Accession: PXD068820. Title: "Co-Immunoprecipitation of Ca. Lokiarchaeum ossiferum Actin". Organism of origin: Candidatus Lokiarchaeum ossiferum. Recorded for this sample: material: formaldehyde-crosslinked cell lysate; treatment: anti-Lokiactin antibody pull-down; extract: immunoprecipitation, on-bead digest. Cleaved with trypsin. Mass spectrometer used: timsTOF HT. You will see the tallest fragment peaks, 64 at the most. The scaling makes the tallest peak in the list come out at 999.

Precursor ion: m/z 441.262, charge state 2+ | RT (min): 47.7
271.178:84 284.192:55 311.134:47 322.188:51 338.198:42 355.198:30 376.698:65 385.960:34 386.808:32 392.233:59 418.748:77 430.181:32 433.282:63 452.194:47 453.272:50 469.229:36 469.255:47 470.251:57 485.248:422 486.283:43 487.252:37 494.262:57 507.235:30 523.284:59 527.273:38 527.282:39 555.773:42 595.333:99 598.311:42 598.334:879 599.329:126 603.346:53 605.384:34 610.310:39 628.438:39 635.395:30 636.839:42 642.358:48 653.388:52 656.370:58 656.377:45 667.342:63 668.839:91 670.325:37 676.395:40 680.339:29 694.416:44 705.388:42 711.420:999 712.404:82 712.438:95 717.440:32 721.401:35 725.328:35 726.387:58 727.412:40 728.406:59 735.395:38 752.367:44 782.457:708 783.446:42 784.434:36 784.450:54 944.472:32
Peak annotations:
322.19	y(2) +FR
485.25	y(3) +Y
598.33	y(4) +L
711.42	y(5) +L
782.46	y(6) +A
284.19	b(3) +VAL
Peptide call: VALLYFR, probability 0.95
Elemental formula: C44H68N10O9 | Calculated mass: 880.5171 Da | Intensity explained: 52% | Cleavages seen: 5 of 6 | From protein: GTP 3',8-cyclase (NEF87_000832, A0ABY6HNS9) | Protein's organism: Candidatus Lokiarchaeum | Observed mass: 880.509 Da | Order not shown by the fragments: F6-R7